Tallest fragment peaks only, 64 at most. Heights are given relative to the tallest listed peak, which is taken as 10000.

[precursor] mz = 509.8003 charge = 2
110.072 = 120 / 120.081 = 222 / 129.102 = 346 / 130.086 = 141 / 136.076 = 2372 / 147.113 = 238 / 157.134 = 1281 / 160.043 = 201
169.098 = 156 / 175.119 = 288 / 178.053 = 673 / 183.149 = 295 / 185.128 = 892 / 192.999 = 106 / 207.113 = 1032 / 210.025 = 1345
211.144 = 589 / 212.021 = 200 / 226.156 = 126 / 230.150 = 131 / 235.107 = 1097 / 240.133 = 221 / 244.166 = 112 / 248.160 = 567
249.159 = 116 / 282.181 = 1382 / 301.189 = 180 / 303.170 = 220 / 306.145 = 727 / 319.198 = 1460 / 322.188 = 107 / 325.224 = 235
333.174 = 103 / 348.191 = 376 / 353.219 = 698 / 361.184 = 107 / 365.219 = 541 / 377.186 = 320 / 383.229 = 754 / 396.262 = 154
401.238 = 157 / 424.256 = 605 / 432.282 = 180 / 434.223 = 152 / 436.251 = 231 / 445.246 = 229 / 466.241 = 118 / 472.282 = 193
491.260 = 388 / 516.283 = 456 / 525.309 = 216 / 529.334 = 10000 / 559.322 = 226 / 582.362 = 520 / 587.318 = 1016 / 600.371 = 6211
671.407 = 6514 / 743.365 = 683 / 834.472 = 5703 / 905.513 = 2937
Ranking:
- LAYAAPLATK | 99%
Mods: none; Theoretical neutral mass: 1017.5859 Da; Bond coverage: 9 of 9; Protein: Uncharacterized protein (CHLRE_09g405500v5, A0A2K3DF70); Taxon: Chlamydomonas reinhardtii; Cleavage: one end was not made by the enzyme; Order not fixed by the main ion series: none
Assignments:
mz,ion
529.334,y5
671.407,y7
600.371,y6
834.472,y8
905.513,y9
136.076,Imm-Y
319.198,y3
282.181,internal-APL
157.134,a2
235.107,internal-AY
207.113,internal-AY-CO
587.318,b6
185.128,b2
383.229,internal-PLAT
306.145,internal-AYA
353.219,internal-AAPL
211.144,internal-PL
248.160,y2
582.362,y6-H2O
348.191,b3
129.102,y1-H2O
183.149,internal-PL-CO
147.113,y1
559.322,a6
240.133,internal-AAP
432.282,y4
301.189,y3-H2O
169.098,internal-AP
130.086,y1-NH3
230.150,y2-H2O

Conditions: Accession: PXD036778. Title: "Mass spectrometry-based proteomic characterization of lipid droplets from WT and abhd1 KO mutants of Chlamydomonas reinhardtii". Sample source (organism): Chlamydomonas reinhardtii. Sample details: material: isolated lipid droplets; treatment: nitrogen starvation; genotype: abhd1-1 knockout. Protease: trypsin. The data come from Q Exactive HF.